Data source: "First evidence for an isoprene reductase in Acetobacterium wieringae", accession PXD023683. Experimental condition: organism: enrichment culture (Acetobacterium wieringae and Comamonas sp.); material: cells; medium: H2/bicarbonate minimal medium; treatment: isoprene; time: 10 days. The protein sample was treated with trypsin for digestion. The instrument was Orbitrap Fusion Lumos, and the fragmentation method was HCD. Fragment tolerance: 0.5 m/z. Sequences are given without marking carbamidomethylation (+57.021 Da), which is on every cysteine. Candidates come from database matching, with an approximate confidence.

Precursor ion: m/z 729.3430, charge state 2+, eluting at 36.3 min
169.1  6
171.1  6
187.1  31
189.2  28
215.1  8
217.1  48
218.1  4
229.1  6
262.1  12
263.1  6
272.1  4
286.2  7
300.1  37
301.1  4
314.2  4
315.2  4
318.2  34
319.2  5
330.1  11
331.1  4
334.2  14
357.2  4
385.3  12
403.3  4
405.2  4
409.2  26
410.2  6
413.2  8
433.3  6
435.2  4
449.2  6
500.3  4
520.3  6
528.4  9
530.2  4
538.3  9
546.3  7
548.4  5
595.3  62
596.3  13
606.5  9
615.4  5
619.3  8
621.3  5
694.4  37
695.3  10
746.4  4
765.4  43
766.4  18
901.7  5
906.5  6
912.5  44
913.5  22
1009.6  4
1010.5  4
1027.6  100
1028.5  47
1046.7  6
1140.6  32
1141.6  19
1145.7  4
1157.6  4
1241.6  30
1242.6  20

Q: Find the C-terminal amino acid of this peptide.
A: Lysine, i.e. K.

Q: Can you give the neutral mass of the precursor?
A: Neutral mass = 2 × (m/z − 1.00728) = 1456.671 Da.

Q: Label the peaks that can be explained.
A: 1027.6 y9, 595.3 y5, 217.1 b2, 1028.5 y9 M+1, 912.5 y8, 765.4 y7, 300.1 b3-H2O, 694.4 y6, 318.2 b3, 1140.6 y10, 1241.6 y11, 189.2 a2, 409.2 y3, 913.5 y8 M+1, 1242.6 y11 M+1, 1141.6 y10 M+1, 766.4 y7 M+1, 596.3 y5 M+1, 262.1 y2, 695.3 y6 M+1, 538.3 y4, 528.4 b5-H2O, 413.2 b4-H2O, 546.3 b5, 520.3 y4-H2O, 410.2 y3 M+1, 621.3 y11(2+), 1010.5 y9-NH3, 746.4 b7-H2O, 403.3 a4, 1009.6 y9-H2O

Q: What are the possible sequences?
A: SETIDFAVGEFDK
Assignment confidence: near certain, 99%
Close rivals: none

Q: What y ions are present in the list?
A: y2, y3, y4, y5, y6, y7, y8, y9, y10 and y11.

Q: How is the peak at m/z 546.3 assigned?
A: You are looking at b5 at m/z 546.3, which corresponds to the first 5 residues (SETID), charge 1+.